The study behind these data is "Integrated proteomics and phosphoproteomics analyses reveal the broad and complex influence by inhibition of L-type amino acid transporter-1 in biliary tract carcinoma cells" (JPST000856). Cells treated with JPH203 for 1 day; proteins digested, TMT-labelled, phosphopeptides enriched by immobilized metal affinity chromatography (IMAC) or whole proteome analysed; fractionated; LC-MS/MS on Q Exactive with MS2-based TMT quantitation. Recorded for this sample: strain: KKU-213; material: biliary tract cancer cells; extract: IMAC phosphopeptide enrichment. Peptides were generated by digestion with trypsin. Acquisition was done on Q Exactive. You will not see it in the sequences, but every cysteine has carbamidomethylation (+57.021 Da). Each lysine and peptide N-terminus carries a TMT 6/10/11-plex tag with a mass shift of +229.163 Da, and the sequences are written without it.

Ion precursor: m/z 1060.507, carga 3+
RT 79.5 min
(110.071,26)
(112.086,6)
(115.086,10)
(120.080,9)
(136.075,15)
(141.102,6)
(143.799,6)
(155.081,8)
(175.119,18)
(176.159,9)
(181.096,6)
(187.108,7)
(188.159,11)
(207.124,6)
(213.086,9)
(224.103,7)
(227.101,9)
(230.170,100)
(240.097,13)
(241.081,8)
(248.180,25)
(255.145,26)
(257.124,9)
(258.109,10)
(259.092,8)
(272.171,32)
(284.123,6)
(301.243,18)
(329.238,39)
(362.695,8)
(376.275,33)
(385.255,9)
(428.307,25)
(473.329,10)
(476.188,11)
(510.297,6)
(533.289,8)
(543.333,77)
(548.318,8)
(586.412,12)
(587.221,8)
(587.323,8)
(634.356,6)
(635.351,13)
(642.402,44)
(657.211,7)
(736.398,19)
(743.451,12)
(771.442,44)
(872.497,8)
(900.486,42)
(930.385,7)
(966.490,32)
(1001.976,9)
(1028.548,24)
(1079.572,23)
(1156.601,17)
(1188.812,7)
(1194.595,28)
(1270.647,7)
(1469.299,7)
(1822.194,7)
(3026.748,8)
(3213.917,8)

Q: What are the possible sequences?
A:
1) VVDVEEQQLEES[+79.9663]GPHDLTETSYLPR	almost certain

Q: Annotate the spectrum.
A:
y1 175.119
y2 272.171
y3 385.255
y4 548.318
y5 635.351
y6 736.398
y8 966.490
y9 1079.572
y10 1194.595
b1 329.238
b2 428.307
b3 543.333
b4 642.402
b5 771.442
b6 900.486
b7 1028.548
b8 1156.601
y2-NH3 255.145
b16-H3PO4(2+) 1001.976
a1 301.243
a5 743.451
a6 872.497
internal GP 155.081
internal EQ-H2O 240.097
internal EE-H2O 241.081
internal QQ 257.124
internal EQ 258.109
internal EE 259.092
Imm-H 110.071
Imm-R-NH3 112.086
Imm-Y 136.075
whole tag 230.170